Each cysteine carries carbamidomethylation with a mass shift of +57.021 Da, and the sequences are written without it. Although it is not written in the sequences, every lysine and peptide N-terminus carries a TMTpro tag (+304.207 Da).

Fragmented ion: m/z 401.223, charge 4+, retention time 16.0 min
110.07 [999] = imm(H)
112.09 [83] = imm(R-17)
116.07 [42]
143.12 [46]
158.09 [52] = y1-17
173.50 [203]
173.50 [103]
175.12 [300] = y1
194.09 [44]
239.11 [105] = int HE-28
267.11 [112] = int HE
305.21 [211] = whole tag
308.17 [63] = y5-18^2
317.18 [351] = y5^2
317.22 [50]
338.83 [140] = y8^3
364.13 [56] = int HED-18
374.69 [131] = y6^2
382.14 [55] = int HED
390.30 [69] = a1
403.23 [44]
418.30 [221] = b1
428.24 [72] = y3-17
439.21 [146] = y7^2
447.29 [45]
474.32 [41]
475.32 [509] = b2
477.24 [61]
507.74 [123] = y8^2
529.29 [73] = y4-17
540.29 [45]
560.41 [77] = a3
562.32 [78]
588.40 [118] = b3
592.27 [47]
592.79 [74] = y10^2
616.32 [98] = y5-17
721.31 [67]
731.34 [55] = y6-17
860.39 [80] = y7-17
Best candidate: LGIHEDSTNRR, high
PTMs: only the fixed ones
Calculated mass: 1600.8606 Da
Share of listed intensity explained: 83%
Cleavages seen: 7 of 10
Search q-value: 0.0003
Observed mass: 1600.863 Da
Stretches of unproven order: S7-R10

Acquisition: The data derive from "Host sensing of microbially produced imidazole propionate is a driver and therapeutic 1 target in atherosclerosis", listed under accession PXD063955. Sample from Mus musculus. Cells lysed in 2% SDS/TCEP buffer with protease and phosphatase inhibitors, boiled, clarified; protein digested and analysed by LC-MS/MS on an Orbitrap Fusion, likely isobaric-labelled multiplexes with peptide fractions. The protease used was trypsin. Fragmentation: HCD; instrument: Orbitrap Fusion.